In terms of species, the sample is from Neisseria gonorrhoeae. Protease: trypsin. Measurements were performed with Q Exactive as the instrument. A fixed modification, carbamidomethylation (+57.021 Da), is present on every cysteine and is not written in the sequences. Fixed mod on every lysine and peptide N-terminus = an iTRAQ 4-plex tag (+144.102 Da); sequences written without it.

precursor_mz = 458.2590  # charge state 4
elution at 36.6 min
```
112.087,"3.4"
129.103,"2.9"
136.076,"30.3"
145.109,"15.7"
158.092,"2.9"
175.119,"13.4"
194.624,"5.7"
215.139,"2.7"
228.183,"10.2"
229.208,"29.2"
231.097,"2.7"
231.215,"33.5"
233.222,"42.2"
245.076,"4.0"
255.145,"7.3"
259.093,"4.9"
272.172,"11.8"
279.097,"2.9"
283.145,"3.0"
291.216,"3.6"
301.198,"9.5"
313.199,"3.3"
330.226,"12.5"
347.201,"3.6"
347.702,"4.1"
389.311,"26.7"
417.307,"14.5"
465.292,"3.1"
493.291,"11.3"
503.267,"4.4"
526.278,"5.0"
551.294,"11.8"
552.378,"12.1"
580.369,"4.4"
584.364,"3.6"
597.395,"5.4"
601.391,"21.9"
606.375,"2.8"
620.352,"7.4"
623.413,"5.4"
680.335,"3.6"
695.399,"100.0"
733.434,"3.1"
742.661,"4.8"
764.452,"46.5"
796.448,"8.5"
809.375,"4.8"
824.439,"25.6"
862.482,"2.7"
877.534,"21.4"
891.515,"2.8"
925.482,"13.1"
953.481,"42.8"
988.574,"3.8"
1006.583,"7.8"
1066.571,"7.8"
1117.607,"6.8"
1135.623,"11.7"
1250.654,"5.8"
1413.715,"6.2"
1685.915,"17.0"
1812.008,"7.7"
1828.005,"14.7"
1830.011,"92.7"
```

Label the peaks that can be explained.
695.399 is b3, 1830.011 is parent, 764.452 is y5, 953.481 is b5, 136.076 is immonium Y, 389.311 is a1, 824.439 is b4, 601.391 is y4, 877.534 is y6, 145.109 is whole tag, 417.307 is b1, 175.119 is y1, 925.482 is a5, 330.226 is internal-GK, 552.378 is a2, 272.172 is y2, 1135.623 is y8, 493.291 is internal-YGK, 301.198 is y4^2+, 796.448 is a4, 1066.571 is b6, 1006.583 is y7, 255.145 is y2-NH3, 1117.607 is y8-H2O, 1413.715 is y10, 1250.654 is y9, 259.093 is internal-EE, 580.369 is b2, 245.076 is internal-DE, 988.574 is y7-H2O, 584.364 is y4-NH3, 112.087 is immonium R-NH3, 279.097 is internal-YD, 158.092 is y1-NH3, 606.375 is internal-LYGK, 231.097 is internal-EE-CO

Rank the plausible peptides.
KYDEELYGKPR
Estimated confidence: 99%